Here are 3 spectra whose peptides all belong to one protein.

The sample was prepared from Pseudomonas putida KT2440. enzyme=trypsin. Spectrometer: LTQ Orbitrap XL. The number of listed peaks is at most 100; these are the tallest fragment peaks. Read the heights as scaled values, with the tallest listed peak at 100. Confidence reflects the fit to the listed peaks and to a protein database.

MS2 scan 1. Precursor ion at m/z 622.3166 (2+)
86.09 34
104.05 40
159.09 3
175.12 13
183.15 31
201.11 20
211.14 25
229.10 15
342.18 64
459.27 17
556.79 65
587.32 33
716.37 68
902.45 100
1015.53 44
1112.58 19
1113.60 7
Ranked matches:
- MPLWEQGVQR - 0.99
Assigned peaks:
m/z 86.09: imm. L/I
m/z 104.05: imm. M
m/z 159.09: imm. W
m/z 175.12: y1+
m/z 183.15: int(PL-CO)
m/z 201.11: a2+
m/z 211.14: int(PL)
m/z 229.10: b2+
m/z 342.18: b3+
m/z 459.27: y4+
m/z 556.79: y9++
m/z 587.32: y5+
m/z 716.37: y6+
m/z 902.45: y7+
m/z 1015.53: y8+
m/z 1112.58: y9+

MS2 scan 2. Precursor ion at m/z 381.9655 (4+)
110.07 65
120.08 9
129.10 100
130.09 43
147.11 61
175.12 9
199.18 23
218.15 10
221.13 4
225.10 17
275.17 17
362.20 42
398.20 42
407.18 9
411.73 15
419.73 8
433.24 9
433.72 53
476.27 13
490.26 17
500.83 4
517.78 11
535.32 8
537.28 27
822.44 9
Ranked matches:
- TKLEGEHAILASGAK - 0.99
Assigned peaks:
m/z 110.07: imm. H
m/z 129.10: y1-H2O+
m/z 130.09: y1-NH3+
m/z 147.11: y1+
m/z 218.15: y2+
m/z 275.17: y3+
m/z 362.20: y4+
m/z 398.20: b7++
m/z 433.24: y5+
m/z 433.72: b8++
m/z 490.26: b9++

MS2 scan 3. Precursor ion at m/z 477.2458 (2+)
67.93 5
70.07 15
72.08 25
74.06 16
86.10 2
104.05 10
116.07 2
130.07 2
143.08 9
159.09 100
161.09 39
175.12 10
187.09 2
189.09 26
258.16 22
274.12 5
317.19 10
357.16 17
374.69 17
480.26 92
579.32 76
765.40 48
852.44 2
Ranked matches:
- TSWVYAAR - 0.99
Assigned peaks:
m/z 72.08: imm. V
m/z 74.06: a1+
m/z 143.08: int(AA)
m/z 159.09: imm. W
m/z 161.09: a2+
m/z 175.12: y1+
m/z 189.09: b2+
m/z 274.12: int(SW)
m/z 317.19: y3+
m/z 357.16: b3-H2O+
m/z 374.69: y6-NH3++
m/z 480.26: y4+
m/z 579.32: y5+
m/z 765.40: y6+

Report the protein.
dTDP-4-dehydrorhamnose reductase (rfbD, Q88LZ2).

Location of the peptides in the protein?
TKLEGEHAILASGAK (132-146), TSWVYAAR (152-159), MPLWEQGVQR (285-294).

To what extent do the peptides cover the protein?
The peptides cover 33 of the 300 residues, i.e. 11%.